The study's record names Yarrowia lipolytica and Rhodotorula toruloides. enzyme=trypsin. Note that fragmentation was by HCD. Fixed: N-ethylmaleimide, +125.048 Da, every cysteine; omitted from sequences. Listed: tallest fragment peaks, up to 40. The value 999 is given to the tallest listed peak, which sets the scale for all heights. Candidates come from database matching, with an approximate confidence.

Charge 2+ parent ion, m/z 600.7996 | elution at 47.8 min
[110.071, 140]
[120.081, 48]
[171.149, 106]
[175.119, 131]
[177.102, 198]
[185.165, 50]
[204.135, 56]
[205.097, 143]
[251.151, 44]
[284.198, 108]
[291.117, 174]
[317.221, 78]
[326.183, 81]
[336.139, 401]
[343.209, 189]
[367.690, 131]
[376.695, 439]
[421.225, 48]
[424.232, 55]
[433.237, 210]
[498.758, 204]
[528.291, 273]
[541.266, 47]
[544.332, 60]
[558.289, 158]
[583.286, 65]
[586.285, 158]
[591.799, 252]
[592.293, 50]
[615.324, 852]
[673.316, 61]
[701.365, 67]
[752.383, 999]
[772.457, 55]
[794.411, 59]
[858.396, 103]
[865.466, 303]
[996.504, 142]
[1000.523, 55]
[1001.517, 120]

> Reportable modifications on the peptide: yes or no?
No, nothing to report.

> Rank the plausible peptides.
GFMLHSGQPAR (confidence 0.99)

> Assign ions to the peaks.
y1 = 175.119 | y3 = 343.209 | y5 = 528.291 | y6 = 615.324 | y7 = 752.383 | y7 2+ = 376.695 | y8 = 865.466 | y8 2+ = 433.237 | y9 = 996.504 | y9 2+ = 498.758 | b2 = 205.097 | b3 = 336.139 | b5 = 586.285 | b6 = 673.316 | b8 = 858.396 | y3-NH3 = 326.183 | y7-H2O 2+ = 367.690 | y8-H2O 2+ = 424.232 | a2 = 177.102 | a5 = 558.289 | parent-H2O 2+ = 591.799 | parent-NH3 2+ = 592.293 | int LH = 251.151 | H immonium = 110.071 | F immonium = 120.081

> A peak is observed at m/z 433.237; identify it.
m/z 433.237 corresponds to y8 2+, i.e. the last 8 residues (LHSGQPAR), charge 2+.